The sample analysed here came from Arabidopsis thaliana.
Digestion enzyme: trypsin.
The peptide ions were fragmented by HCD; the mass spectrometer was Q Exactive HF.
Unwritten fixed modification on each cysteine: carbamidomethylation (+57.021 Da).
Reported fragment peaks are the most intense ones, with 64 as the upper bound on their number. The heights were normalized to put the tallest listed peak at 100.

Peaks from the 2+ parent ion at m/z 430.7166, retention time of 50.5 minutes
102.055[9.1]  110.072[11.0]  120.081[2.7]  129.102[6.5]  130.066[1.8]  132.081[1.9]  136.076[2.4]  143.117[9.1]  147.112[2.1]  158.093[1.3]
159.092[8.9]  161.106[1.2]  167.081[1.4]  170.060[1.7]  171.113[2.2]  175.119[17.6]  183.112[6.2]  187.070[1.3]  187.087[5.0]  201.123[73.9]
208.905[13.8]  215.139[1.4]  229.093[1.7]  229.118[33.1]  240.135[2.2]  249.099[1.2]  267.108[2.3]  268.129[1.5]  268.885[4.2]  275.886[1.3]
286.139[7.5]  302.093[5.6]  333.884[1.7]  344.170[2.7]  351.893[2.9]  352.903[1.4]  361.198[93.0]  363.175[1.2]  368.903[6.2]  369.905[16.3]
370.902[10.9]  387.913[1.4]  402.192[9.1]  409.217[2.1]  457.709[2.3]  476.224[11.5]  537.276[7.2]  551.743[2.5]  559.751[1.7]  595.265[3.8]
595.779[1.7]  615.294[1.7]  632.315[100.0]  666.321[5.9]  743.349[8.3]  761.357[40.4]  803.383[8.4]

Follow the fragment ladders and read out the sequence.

Precursor m/z 430.7166 at 2+ works out to 859.419 Da neutral mass.

y-ion ladder, read starting at the C-terminus, from H2O plus a proton (19.018):
y1 175.119: +156.101 = R
y2 361.198: +186.079 = W
y3 476.224: +115.026 = D
y? 632.315: +156.091 = maybe R, or G + V; order not shown
y? 761.357: +129.042 = E
MH+ exceeds the last y ion by 99.07, corresponding to V

b series, N-terminal end first, starting from the mass of a proton (1.007):
b2 229.118: +228.111 = maybe D + L/I, or E + V, or M + P; order not shown
b3 286.139: +57.021 = G

Across the two ladders, b 286.139 to the complement of y 476.224: 99.07 = V

The peptide matched here is VEGVDWR; its mass is calculated as 859.419 Da.

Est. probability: 99%
Peaks accounted for: y1 (175.12); y2 (361.20); y3 (476.22); y5 (632.32); y6 (761.36); b2 (229.12); b3 (286.14); y1-NH3 (158.09); y2-NH3 (344.17); y5-NH3 (615.29); y6-H2O (743.35); b3-H2O (268.13); a2 (201.12); internal EG (187.07); imm. E (102.06); imm. W (159.09)